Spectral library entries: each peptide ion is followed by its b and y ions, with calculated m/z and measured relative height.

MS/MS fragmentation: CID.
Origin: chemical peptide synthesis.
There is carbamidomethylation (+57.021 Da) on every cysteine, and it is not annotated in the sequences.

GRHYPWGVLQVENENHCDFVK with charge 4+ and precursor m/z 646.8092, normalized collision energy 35
(214.130,1) "b2", (246.181,2) "y2", (257.630,3) "b4++",
(266.466,2) "b6+++", (285.473,3) "b7+++", (306.156,8) "b5++",
(307.141,2) "y7+++", (318.496,2) "b8+++", (334.657,4) "y5++",
(350.155,3) "y8+++", (351.189,6) "b3", (356.191,3) "b9+++",
(388.170,4) "y9+++", (393.250,11) "y3", (399.196,24) "b6++",
(403.187,5) "y6++", (427.706,34) "b7++", (431.184,5) "y10+++",
(460.208,11) "y7++", (464.207,14) "y11+++", (474.914,3) "b12+++",
(477.241,99) "b8++", (506.893,8) "y12+++", (508.277,12) "y4",
(512.928,4) "b13+++", (514.252,42) "b4", (524.729,5) "y8++",
(533.783,65) "b9++", (544.588,21) "y13+++", (555.943,11) "b14+++",
(577.610,4) "y14+++", (581.751,13) "y9++", (593.957,16) "b15+++",
(596.618,5) "y15+++", (597.812,49) "b10++", (611.305,22) "b5",
(639.643,3) "b16+++", (658.644,6) "y16+++", (668.307,8) "y5",
(690.995,62) "y17+++", (692.987,5) "b17+++", (695.806,68) "y11++",
(711.867,13) "b12++", (731.329,27) "b18+++", (745.349,16) "y18+++",
(759.836,86) "y12++", (768.889,9) "b13++", (780.352,2) "b19+++",
(791.036,11) "y19+++", (797.384,14) "b6", (805.366,32) "y6",
(813.375,15) "b20+++", (816.378,100) "y13++", (833.410,24) "b14++",
(843.069,4) "y20+++", (854.406,21) "b7", (865.912,22) "y14++",
(890.432,11) "b15++", (894.423,82) "y15++", (919.409,11) "y7",
(953.474,19) "b8", (958.961,1) "b16++", (987.462,12) "y16++",
(1035.989,9) "y17++", (1048.452,3) "y8", (1066.558,5) "b9",
(1096.490,5) "b18++", (1117.520,3) "y18++", (1162.495,5) "y9",
(1170.024,8) "b19++", (1194.617,1) "b10", (1291.537,3) "y10"

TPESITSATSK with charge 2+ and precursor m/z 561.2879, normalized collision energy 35
(199.108,10) "b2", (234.145,3) "y2", (328.150,8) "b3",
(335.193,5) "y3", (406.230,6) "y4", (415.182,6) "b4",
(462.238,2) "y9++", (493.262,20) "y5", (510.764,100) "y10++",
(528.266,7) "b5", (594.309,52) "y6", (629.314,3) "b6",
(707.393,20) "y7", (794.425,43) "y8", (923.468,31) "y9",
(1020.521,2) "y10"

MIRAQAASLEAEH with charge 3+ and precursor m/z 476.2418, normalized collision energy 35
(156.077,6) "y1", (201.120,6) "b3++", (243.103,3) "y4++",
(245.132,9) "b2", (285.119,5) "y2", (299.645,18) "y5++",
(300.668,11) "b5++", (336.187,24) "b6++", (343.161,23) "y6++",
(356.156,27) "y3", (371.705,65) "b7++", (378.680,20) "y7++",
(401.233,9) "b3", (414.198,8) "y8++", (415.221,33) "b8++",
(485.199,64) "y4", (513.746,18) "y10++", (536.284,41) "b10++",
(571.803,12) "b11++", (591.797,36) "y11++", (598.283,42) "y5",
(600.329,14) "b5", (636.324,8) "b12++", (648.339,35) "y12++",
(671.366,21) "b6", (685.315,100) "y6", (742.403,27) "b7",
(756.352,12) "y7", (827.389,6) "y8", (829.435,14) "b8"

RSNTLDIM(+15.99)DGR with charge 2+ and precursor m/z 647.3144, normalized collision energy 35
(232.140,62) "y2", (572.315,12) "b5", (607.287,75) "y5",
(687.342,100) "b6", (800.426,6) "b7", (1062.488,88) "b9"

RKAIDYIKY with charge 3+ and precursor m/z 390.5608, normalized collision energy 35
(178.624,2) "b3++", (182.081,96) "y1", (235.166,32) "b4++",
(285.203,18) "b2", (292.679,100) "b5++", (293.665,15) "y4++",
(310.176,32) "y2", (351.179,12) "y5++", (356.240,24) "b3",
(374.211,27) "b6++", (407.721,13) "y6++", (423.260,38) "y3",
(430.753,30) "b7++", (443.239,2) "y7++", (469.325,24) "b4",
(494.801,68) "b8++", (584.352,29) "b5", (586.324,71) "y4",
(701.350,35) "y5", (747.415,15) "b6", (814.435,1) "y6",
(860.499,71) "b7"